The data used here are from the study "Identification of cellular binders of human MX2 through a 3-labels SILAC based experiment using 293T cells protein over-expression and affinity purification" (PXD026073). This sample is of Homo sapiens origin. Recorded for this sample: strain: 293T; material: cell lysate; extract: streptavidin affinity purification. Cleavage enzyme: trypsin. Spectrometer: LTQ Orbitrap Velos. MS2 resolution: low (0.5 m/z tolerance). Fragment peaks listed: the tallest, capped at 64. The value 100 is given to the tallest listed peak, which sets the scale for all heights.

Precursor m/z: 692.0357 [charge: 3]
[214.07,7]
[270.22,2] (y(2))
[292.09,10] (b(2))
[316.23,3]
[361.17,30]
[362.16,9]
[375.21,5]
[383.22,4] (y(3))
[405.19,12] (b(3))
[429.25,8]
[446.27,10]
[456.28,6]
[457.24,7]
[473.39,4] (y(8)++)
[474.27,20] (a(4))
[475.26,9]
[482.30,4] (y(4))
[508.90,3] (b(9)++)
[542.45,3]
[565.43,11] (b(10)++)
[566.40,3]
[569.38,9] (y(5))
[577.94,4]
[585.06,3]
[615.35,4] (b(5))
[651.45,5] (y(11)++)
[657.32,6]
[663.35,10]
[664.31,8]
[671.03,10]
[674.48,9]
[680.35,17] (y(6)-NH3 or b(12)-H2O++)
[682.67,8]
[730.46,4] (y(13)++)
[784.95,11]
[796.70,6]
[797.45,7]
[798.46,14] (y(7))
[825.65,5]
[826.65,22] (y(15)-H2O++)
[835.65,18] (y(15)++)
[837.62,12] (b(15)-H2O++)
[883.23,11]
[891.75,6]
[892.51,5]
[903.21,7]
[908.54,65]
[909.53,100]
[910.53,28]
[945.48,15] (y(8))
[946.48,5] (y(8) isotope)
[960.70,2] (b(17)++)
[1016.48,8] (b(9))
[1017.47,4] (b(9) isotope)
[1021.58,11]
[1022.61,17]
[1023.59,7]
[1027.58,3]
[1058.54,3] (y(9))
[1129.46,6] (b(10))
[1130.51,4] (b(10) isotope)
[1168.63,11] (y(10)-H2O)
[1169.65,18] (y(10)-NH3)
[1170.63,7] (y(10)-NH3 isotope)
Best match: YQIPLSADQLFTQSVLDK[Label:13C(6)15N(2)] (confident, 99%)
Chemical formula: C88[13C]6H148N20[15N]2O30; Calculated mass: 2073.0874 Da; Cleavages seen: 12 of 17; Neutral mass: 2073.085 Da